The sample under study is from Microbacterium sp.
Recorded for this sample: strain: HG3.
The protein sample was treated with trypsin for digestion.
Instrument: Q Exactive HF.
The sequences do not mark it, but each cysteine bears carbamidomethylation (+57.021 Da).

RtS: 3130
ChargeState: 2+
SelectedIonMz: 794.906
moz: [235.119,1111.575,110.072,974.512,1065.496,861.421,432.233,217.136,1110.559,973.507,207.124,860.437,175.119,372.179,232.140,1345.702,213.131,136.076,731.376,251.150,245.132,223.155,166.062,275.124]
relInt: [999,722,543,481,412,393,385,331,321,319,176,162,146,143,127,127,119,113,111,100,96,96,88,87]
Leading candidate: MLPHHIEALDAWR
Estimated confidence: 99%
PTMs: none; Theoretical neutral mass: 1587.7980 Da; Backbone bonds with an ion: 7 of 12; Measured neutral mass: 1587.797 Da
Annotation:
  110.072 Imm-H
  432.233 y3
  217.136 a2
  1110.559 y9
  973.507 y8
  860.437 y7
  175.119 y1
  372.179 internal-PHH
  731.376 y6
  245.132 b2